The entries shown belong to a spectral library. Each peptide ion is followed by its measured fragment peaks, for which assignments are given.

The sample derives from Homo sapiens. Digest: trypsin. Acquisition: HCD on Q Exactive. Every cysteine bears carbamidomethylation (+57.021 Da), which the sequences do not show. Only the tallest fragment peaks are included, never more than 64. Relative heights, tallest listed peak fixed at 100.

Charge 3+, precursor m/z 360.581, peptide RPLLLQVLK
101.0710 19.5 immonium Q
120.0805 15.6
129.1017 34.7 y1-H2O
130.0859 45.9 y1-NH3
147.1120 55.1 y1
149.1074 8.2
183.1118 11.0
185.1638 11.7
195.1122 13.4
200.1383 20.1
210.1237 13.5
242.1485 30.2 internal LQ
254.1603 39.8 b2
260.1954 56.4 y2
284.3714 9.4
308.6097 9.0
339.2467 16.4 a3
341.2164 13.3 internal LQV
349.2336 14.7 b3-H2O
367.2433 100.0 b3
377.4082 8.6
381.6299 8.3
449.7074 8.4
452.3317 60.7 a4
470.2936 27.1 y4-NH3
480.3277 93.9 b4
487.3214 17.8 y4
513.5150 10.7
565.4161 14.2 a5
593.4159 13.7 b5
600.4023 19.8 y5
656.9315 9.7
Confidence: confident

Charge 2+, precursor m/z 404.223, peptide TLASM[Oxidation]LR
101.0710 14.9
102.0549 5.4
110.0713 5.8
120.0804 23.7
127.0864 3.8
129.0662 4.3
129.1021 21.9
130.0646 3.8
130.0860 9.6
136.0752 8.5
141.1024 3.8
142.1225 6.3
143.1180 13.0
147.1125 15.9
155.0804 5.1
157.0968 7.6
157.1330 6.8
158.0920 4.3 y1-NH3
159.1120 3.3
166.1232 3.6
169.1325 4.6
173.0917 3.6
173.1273 4.7
174.0542 3.9
175.1185 19.5 y1
182.1295 4.7
183.1119 7.9
185.1282 4.2
185.1644 22.6
187.1436 100.0 a2
189.0857 3.3
197.1272 5.2 b2-H2O
201.0662 3.2
201.0860 5.3
201.1227 5.8
201.1592 5.6
204.1341 6.1
213.1596 6.1
215.1377 14.1 b2
217.0802 5.1
217.1342 5.6
233.1648 3.1
248.1595 13.5
288.2016 4.9 y2
307.1427 7.6
338.1828 4.3
347.2032 3.3
361.1874 4.3
361.2441 4.2
395.2136 3.3 prec-H2O++
417.2481 4.2
458.2687 4.9 y4-CH4SO
477.2476 6.0
522.2656 5.7 y4
529.3071 47.4 y5-CH4SO
561.3027 3.3
575.3041 5.0
577.3111 7.4
578.3219 5.1
580.3051 10.3
593.3057 36.5 y5
607.3574 3.5
624.3149 6.9
719.6417 3.5
Confidence: probable